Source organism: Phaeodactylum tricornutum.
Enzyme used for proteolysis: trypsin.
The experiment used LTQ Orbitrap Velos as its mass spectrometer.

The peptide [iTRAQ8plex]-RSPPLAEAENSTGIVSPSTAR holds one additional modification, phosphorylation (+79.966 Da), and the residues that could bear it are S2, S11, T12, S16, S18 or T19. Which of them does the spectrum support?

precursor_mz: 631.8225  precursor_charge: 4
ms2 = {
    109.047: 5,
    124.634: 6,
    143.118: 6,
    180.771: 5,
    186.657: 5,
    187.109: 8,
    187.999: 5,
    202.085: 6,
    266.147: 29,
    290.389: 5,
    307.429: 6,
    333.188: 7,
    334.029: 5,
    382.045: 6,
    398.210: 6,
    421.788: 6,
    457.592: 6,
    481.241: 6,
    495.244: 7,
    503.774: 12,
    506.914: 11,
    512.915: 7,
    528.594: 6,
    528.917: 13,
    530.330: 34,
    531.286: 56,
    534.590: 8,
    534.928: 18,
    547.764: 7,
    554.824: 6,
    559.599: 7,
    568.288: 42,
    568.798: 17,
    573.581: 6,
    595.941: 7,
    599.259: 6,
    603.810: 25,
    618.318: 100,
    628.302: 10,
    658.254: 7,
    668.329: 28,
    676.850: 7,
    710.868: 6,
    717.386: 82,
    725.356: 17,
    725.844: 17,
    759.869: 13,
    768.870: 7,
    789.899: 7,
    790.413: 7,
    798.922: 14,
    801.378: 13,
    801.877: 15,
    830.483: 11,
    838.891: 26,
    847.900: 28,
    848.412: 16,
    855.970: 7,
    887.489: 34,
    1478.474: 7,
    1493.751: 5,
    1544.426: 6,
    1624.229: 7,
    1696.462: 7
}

[iTRAQ8plex]-RS[Phospho]PPLAEAENSTGIVSPSTAR, modified at S2. The evidence from b7²⁺ at 568.288, b8²⁺ at 603.810 and b9²⁺ at 668.329 fits S2 and not S11. Ion evidence (b7²⁺ at 568.288, b8²⁺ at 603.810 and b9²⁺ at 668.329) fits S2, not T12. Evidence: b7²⁺ at 568.288, y6 at 618.318 and y7 at 717.386. Fits S2. Does not fit S16.

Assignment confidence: firm, 99%
Marked peaks: 531.286 (y5), 266.147 (y5²⁺), 618.318 (y6), 717.386 (y7), 830.483 (y8), 887.489 (y9), 759.869 (y15²⁺), 628.302 (b2), 725.356 (b3), 503.774 (b6²⁺), 568.288 (b7²⁺), 603.810 (b8²⁺), 668.329 (b9²⁺), 768.870 (b11²⁺), 847.900 (b13²⁺), 530.330 (b2-H3PO4), 554.824 (b8-H3PO4²⁺), 798.922 (b13-H3PO4²⁺), 838.891 (b13-H2O²⁺)